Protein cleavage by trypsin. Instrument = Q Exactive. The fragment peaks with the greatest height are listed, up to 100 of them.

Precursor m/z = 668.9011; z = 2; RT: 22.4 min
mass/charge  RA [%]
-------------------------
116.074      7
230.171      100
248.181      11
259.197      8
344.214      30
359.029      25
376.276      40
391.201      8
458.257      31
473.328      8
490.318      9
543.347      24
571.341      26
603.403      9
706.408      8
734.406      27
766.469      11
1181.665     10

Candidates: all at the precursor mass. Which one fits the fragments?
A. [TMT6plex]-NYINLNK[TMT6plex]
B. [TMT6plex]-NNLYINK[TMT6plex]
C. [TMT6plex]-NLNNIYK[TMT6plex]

Answer B: [TMT6plex]-NNLYINK[TMT6plex].

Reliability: 0.99
Peak assignments: 230.171 -> intact tag, 344.214 -> b1, 376.276 -> y1, 391.201 -> internal NLY, 458.257 -> b2, 490.318 -> y2, 543.347 -> a3, 571.341 -> b3, 603.403 -> y3, 706.408 -> a4, 734.406 -> b4, 766.469 -> y4